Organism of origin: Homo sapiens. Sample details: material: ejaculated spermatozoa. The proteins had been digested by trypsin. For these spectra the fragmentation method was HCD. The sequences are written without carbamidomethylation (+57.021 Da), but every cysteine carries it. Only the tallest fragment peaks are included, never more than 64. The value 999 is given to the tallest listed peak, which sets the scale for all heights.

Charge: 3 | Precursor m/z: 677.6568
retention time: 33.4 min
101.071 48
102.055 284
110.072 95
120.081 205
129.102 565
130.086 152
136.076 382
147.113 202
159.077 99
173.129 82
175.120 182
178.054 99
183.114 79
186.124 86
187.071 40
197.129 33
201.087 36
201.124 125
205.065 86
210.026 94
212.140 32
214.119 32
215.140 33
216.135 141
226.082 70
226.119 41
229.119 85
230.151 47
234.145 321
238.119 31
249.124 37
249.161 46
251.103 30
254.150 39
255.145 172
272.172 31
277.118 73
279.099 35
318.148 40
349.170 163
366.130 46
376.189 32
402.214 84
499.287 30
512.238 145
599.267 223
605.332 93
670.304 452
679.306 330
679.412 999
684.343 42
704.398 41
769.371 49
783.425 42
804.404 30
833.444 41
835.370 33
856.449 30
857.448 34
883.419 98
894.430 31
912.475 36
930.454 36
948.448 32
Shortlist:
- LSKFEVEDAENVASYDSK, near certain, 99%
Elemental formula: C88H135N21O34
Matched intensity: 60%
Bonds covered: 12 of 17
Observed mass: 2029.949 Da
Order not fixed by the main ion series: L1-S2, K3-E5, D8-E10
Labelled peaks:
- Imm-E, 102.055
- Imm-F, 120.081
- y(1)-H2O, 129.102
- y(1)-NH3, 130.086
- Imm-Y, 136.076
- y(1), 147.113
- int(AS), 159.077
- a(2), 173.129
- b(2)-H2O, 183.114
- int(NV-CO), 186.124
- int(DA), 187.071
- int(AE), 201.087
- b(2), 201.124
- int(NV), 214.119
- y(2)-H2O, 216.135
- int(EV), 229.119
- y(2), 234.145
- int(FE-CO), 249.124
- int(SY), 251.103
- int(FE), 277.118
- int(YD), 279.099
- y(3), 349.170
- int(SYD), 366.130
- y(7)-H2O(2+), 376.189
- y(4), 512.238
- y(5), 599.267
- b(5), 605.332
- y(6), 670.304
- b(6), 704.398
- y(7), 769.371
- b(7), 833.444
- y(8), 883.419
- b(8)-H2O, 930.454